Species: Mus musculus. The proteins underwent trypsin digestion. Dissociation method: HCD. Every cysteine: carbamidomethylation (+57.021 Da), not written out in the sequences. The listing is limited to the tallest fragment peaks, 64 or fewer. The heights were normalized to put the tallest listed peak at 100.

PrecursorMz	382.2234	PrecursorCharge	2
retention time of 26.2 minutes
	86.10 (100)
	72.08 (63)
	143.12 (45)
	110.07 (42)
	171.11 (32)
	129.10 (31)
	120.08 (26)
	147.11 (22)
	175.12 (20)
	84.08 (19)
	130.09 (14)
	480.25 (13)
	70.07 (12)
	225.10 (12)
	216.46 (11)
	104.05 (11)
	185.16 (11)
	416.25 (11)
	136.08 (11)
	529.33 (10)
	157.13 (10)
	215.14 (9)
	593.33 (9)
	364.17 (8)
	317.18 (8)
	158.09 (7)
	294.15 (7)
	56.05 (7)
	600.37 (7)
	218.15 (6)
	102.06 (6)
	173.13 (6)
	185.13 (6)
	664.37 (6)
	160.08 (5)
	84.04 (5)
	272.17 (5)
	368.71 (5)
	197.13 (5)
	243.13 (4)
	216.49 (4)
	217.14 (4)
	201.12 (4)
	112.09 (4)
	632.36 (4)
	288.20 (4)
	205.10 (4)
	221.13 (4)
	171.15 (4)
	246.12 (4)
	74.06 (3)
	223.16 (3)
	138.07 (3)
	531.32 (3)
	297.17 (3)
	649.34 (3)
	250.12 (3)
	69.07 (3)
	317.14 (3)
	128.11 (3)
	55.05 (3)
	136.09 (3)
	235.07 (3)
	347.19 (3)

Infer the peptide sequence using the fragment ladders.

The precursor ion (m/z 382.2234, charge 2+) has a neutral mass of 762.432 Da.

In the y series, reading runs from the C-terminus and begins at water plus a proton (19.018):
y1 147.11: +128.09 = K
y2 294.15: +147.04 = M(+15.99)
y4 480.25: +186.10 = a gap, perhaps S + V
y5 593.33: +113.08 = L/I
y6 664.37: +71.04 = A
Delta mass, final y ion to intact peptide (MH+): 99.07 = V

Result: VAL(186.10 Da)M(+15.99)K, incomplete where a mass is shown. L = Leu or Ile.

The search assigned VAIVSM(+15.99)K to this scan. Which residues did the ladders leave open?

VS accounts for the 186.10 gap (calc. 186.100).
Whole peptide: calculated 762.431 Da, measured 762.432.

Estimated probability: 0.98
Peak identities: 86.10 = L/I immonium, 72.08 = V immonium, 143.12 = a2, 171.11 = b2, 129.10 = y1-H2O, 147.11 = y1, 84.08 = K-NH3 immonium, 130.09 = y1-NH3, 480.25 = y4, 104.05 = M immonium, 416.25 = y4-CH4SO, 529.33 = y5-CH4SO, 157.13 = AI-CO internal, 593.33 = y5, 317.18 = y3-CH4SO, 294.15 = y2, 600.37 = y6-CH4SO, 185.13 = AI internal, 664.37 = y6, 297.17 = y5++, 235.07 = SM(+15.99) internal